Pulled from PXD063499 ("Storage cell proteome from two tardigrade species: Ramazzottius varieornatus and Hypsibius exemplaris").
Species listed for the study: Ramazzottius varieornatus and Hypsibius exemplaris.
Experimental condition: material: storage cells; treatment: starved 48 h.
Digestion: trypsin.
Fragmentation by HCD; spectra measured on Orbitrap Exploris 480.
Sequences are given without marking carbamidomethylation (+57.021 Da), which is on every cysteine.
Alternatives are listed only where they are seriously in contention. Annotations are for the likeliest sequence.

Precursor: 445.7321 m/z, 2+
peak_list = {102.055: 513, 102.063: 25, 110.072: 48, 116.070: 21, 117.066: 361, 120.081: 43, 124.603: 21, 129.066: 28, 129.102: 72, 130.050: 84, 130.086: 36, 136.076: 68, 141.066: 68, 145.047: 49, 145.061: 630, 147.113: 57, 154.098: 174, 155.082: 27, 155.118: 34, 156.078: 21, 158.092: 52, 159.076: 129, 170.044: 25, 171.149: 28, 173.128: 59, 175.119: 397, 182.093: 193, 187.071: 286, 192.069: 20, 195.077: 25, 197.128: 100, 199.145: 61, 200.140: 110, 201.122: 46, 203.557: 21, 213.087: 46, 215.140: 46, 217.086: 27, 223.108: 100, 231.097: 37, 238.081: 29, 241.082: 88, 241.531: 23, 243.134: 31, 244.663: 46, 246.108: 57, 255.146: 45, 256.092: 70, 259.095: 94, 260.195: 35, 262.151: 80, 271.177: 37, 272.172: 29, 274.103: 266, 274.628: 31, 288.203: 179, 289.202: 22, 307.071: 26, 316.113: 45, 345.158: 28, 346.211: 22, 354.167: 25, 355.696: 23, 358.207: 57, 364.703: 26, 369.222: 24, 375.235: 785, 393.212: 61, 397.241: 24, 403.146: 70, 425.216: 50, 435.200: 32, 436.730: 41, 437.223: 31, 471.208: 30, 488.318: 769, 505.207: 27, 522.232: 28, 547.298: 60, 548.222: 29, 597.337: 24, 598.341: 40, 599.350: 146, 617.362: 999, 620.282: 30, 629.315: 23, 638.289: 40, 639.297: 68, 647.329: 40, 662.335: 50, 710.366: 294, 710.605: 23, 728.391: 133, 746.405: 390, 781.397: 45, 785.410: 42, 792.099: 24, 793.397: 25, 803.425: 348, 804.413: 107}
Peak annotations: 102.055: imm E | 117.066: a2 | 145.061: b2 | 158.092: y1-NH3 | 159.076: int GE-CO | 173.128: int LS-CO | 175.119: y1 | 187.071: int GE | 201.122: int LS | 215.140: int EL-CO | 231.097: int EE-CO | 241.082: int EE-H2O | 243.134: int EL | 244.663: y4^2 | 246.108: a3 | 256.092: b3-H2O | 259.095: int EE | 271.177: y2-NH3 | 274.103: b3 | 288.203: y2 | 316.113: int GEE | 358.207: y3-NH3 | 364.703: y6-H2O^2 | 375.235: y3 | 393.212: y7-H2O^2 | 403.146: b4 | 436.730: precursor-H2O^2 | 437.223: precursor-NH3^2 | 488.318: y4 | 599.350: y5-H2O | 617.362: y5 | 728.391: y6-H2O | 746.405: y6 | 785.410: y7-H2O | 803.425: y7
Peptide call: SGEELSIR
Confidence: almost certain
Formula: C36H63N11O15; Calculated mass: 889.4505 Da; Matched intensity: 70%; Source protein: HSP90-1 (RvY_05327-1, A0A1D1UUN8); Residues: 136-143; Taxon: Ramazzottius varieornatus; Precursor neutral mass: 889.450 Da; Order not shown by the fragments: none